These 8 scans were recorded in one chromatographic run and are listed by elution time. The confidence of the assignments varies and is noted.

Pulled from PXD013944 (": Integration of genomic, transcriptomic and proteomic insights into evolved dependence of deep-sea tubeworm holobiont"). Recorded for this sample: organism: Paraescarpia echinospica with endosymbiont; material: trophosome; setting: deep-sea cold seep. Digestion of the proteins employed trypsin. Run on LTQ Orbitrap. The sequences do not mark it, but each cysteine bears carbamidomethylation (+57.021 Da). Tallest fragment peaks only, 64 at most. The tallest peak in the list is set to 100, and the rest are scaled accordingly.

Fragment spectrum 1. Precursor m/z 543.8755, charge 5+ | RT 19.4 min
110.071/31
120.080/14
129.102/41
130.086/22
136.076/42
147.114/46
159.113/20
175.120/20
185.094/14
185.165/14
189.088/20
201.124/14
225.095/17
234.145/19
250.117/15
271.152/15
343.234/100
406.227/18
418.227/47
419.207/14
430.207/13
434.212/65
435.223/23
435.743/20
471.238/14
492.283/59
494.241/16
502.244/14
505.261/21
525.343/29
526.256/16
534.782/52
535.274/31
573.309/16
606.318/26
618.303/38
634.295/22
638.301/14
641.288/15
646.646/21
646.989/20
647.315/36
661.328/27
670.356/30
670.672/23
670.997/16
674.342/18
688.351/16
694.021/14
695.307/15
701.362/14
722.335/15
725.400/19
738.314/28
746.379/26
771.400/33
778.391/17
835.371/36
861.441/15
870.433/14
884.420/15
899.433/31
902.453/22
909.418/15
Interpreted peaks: y1 = 147.11; y2 = 234.15; y4 = 418.23; y5 = 505.26; y6 = 606.32; b2 = 271.15; b3 = 434.21; b5 = 618.30; b7 = 909.42; b16+++ = 646.65; y1-H2O = 129.10; y1-NH3 = 130.09; y7-NH3 = 688.35; a3 = 406.23; imm(H) = 110.07; imm(Y) = 136.08
Matches:
#1 RNYPSQYLHYHRAGHGAVTSPSSK as its M+2 isotope, probability 0.90
Modified residues: none
Elemental formula: C119H177N39O35
Observed mass: 2714.341 Da (M+2 peak)

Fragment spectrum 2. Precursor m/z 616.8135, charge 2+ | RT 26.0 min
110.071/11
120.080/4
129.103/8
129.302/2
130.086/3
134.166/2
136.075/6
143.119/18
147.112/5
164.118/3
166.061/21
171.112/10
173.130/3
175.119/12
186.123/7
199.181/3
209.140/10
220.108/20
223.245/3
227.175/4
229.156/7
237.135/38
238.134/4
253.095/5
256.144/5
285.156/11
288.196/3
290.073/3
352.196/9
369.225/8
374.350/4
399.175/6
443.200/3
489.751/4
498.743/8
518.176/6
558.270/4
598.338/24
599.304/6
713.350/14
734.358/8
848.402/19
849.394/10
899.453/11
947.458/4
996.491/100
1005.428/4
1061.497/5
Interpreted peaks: y1 = 147.11; y6 = 734.36; y7 = 848.40; y8 = 947.46; y9 = 1061.50; b2 = 171.11; b3 = 285.16; y1-H2O = 129.10; y1-NH3 = 130.09; a2 = 143.12
Matches:
#1 GLNVNNCEIAK as its M+1 isotope, probability 0.99
Modified residues: only the fixed ones
Elemental formula: C50H86N16O18S
Observed mass: 1231.612 Da (M+1 peak)

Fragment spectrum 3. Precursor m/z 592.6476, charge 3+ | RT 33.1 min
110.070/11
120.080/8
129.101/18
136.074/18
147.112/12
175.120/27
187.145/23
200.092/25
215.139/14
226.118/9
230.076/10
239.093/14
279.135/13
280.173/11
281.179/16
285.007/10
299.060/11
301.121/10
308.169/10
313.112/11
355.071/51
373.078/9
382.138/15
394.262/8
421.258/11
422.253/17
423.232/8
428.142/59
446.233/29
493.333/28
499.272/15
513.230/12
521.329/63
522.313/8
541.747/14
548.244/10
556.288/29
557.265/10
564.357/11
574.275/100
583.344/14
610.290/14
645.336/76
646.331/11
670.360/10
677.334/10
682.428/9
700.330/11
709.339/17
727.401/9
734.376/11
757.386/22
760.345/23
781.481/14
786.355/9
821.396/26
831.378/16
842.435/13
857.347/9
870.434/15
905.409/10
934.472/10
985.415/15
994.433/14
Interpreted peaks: y1 = 147.11; y6 = 682.43; y7 = 781.48; b4 = 499.27; b5 = 556.29; b7 = 760.35; b8 = 831.38; b9 = 994.43; y1-H2O = 129.10; y4-NH3++ = 215.14; b13-NH3++ = 700.33; imm(H) = 110.07; imm(Y) = 136.07
Matches:
#1 RLNDGM[+15.9949]GAYVVHSVIK as its M+1 isotope, probability 0.55
#2 another sequence or form, probability 0.45
Observed mass: 1774.921 Da (M+1 peak)

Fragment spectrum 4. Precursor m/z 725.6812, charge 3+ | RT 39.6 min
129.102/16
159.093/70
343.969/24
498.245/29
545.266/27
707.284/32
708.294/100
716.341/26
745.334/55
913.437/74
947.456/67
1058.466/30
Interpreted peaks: y9 = 947.46; b5 = 545.27; b7 = 745.33; b9 = 913.44; y1-H2O = 129.10; imm(W) = 159.09
Matches:
#1 KESAEAEPAWQGCGQEVGLK as its M+1 isotope, probability 0.60
#2 another sequence or form, probability 0.40
Observed mass: 2174.022 Da (M+1 peak)

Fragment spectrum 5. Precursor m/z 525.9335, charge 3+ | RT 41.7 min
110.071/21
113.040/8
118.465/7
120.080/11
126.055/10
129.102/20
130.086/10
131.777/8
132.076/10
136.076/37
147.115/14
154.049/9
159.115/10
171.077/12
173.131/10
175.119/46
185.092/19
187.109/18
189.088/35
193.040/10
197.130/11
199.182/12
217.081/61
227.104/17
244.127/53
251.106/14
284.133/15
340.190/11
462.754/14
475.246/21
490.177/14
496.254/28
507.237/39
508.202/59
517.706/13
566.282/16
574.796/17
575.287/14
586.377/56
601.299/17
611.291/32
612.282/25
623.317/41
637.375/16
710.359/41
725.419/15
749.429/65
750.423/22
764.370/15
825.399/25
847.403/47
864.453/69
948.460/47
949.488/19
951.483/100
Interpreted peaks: y1 = 175.12; y4 = 496.25; y6 = 710.36; y7 = 847.40; y8 = 948.46; y10++ = 574.80; y11++ = 623.32; b2 = 217.08; y10-NH3++ = 566.28; a2 = 189.09; int EIP = 340.19; imm(H) = 110.07; imm(Y) = 136.08
Matches:
#1 SEIPSITHVDYSAR as its M+1 isotope, probability 0.99
Modified residues: none
Elemental formula: C68H107N19O24
Observed mass: 1574.779 Da (M+1 peak)

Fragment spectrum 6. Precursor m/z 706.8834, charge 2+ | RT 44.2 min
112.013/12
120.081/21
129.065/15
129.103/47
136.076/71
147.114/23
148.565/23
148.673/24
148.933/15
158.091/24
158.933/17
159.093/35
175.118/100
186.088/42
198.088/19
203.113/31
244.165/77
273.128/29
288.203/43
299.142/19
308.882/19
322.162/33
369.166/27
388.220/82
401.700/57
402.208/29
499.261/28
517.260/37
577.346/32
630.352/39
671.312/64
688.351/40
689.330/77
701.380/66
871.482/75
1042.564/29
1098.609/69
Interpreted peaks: y1 = 147.11; y4 = 388.22; y5 = 517.26; y6 = 630.35; y7 = 701.38; y9 = 871.48; y12 = 1098.61; b2 = 129.07; b3 = 186.09; y1-H2O = 129.10; a3 = 158.09
Matches:
#1 GAGQGGLGLAIEGPSK as its M+1 isotope, probability 0.98
Modified residues: none
Elemental formula: C60H102N18O21
Observed mass: 1411.752 Da (M+1 peak)

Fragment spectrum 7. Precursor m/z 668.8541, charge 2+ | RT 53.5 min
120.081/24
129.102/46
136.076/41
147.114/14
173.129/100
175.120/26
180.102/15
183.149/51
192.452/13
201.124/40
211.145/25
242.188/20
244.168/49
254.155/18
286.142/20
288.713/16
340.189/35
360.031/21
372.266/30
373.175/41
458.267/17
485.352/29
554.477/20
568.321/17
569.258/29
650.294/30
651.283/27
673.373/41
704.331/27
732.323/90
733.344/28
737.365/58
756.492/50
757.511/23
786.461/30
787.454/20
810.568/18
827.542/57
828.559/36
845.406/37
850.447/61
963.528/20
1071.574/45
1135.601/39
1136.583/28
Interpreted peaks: y1 = 175.12; y6 = 737.37; y7 = 850.45; y8 = 963.53; b2 = 201.12; b4 = 373.18; a2 = 173.13; int IGD = 286.14
Matches:
#1 SIGDIISEAM[+15.9949]KR as its M+1 isotope, probability 0.85
#2 another sequence or form, probability 0.15
Modified residues: oxidation on M10
Elemental formula: C55H98N16O20S
Observed mass: 1335.694 Da (M+1 peak)

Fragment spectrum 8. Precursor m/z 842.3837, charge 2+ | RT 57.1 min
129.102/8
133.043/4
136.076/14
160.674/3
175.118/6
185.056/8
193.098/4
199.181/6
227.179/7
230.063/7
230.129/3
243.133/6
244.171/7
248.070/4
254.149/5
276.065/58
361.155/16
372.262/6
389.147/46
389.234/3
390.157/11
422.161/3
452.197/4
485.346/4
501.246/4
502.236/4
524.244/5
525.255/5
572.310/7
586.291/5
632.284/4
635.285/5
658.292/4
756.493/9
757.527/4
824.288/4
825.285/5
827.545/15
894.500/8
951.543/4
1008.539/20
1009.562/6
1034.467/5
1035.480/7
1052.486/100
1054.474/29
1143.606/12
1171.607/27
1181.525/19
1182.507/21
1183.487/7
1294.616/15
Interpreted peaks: y1 = 175.12; y4 = 524.24; y9 = 1052.49; y10 = 1181.53; y11 = 1294.62; b2 = 276.07; b3 = 389.15; b4 = 502.24; y5-NH3 = 635.29; y9-H2O = 1034.47; a1 = 133.04; a2 = 248.07; a3 = 361.16; int LE = 243.13; imm(Y) = 136.08
Matches:
#1 CDILEPATMQGYER as its M+1 isotope, probability 0.90
Modified residues: only the fixed ones
Elemental formula: C70H111N19O25S2
Observed mass: 1682.753 Da (M+1 peak)